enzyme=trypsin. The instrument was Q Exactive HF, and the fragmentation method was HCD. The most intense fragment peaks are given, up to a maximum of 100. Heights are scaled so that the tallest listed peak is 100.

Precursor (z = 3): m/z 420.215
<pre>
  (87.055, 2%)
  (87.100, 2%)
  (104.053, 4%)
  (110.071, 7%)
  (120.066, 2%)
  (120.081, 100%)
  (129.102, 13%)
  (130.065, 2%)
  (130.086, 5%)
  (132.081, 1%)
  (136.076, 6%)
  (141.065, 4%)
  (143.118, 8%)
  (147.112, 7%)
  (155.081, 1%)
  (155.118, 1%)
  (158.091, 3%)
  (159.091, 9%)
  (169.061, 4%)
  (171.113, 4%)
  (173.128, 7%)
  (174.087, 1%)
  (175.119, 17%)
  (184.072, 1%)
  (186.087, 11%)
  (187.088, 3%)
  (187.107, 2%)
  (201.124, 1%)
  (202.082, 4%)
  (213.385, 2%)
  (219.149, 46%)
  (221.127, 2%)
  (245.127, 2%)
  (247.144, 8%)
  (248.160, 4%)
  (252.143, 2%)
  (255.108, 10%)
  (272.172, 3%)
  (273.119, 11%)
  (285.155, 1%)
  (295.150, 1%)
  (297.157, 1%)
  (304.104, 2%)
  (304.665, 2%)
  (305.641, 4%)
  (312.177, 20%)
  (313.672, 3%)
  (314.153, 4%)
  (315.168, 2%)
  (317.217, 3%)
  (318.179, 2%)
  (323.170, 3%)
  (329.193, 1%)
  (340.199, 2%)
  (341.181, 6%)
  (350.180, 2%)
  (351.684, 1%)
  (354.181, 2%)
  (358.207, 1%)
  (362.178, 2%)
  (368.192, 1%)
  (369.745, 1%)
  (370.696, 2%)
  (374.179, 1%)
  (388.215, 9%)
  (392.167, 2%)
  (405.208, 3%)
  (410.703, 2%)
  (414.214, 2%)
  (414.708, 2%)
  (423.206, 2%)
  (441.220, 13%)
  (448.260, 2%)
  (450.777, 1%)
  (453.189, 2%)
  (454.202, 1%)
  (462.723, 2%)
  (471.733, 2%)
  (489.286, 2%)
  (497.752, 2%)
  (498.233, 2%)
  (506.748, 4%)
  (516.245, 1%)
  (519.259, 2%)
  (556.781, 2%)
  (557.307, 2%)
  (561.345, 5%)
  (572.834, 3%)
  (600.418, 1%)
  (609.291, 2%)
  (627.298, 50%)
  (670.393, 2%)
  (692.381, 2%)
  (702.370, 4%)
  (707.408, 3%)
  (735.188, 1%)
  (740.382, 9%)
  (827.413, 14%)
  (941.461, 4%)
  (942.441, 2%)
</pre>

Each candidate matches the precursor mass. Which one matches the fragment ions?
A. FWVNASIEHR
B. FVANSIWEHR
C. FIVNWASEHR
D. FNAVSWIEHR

FVANSIWEHR, choice B. b and y ions matched to peaks: 3 for A, 14 for B, 3 for C and 8 for D.

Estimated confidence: confident, 99%
Fragment ions: imm(N) 87.055, imm(H) 110.071, imm(F) 120.081, int(VA-CO) 143.118, y1-NH3 158.091, imm(W) 159.091, int(VA) 171.113, int(SI-CO) 173.128, int(NS-CO) 174.087, y1 175.119, int(NS-H2O) 184.072, int(AN) 186.087, int(SI) 201.124, int(NS) 202.082, a2 219.149, b2 247.144, int(ANS-H2O) 255.108, int(ANS) 273.119, int(VAN) 285.155, y2-NH3 295.150, int(NSI-H2O) 297.157, y4-NH3 2+ 305.641, y2 312.177, y4 2+ 314.153, int(NSI) 315.168, b3 318.179, y5-NH3 2+ 362.178, y5 2+ 370.696, y6-H2O 2+ 405.208, y6 2+ 414.214, y3-H2O 423.206, y3 441.220, int(WEH) 453.189, y7-NH3 2+ 462.723, y8-NH3 2+ 498.233, y8 2+ 506.748, int(SIWE) 516.245, b5 519.259, y4-H2O 609.291, y4 627.298, y5 740.382, y6 827.413, y7 941.461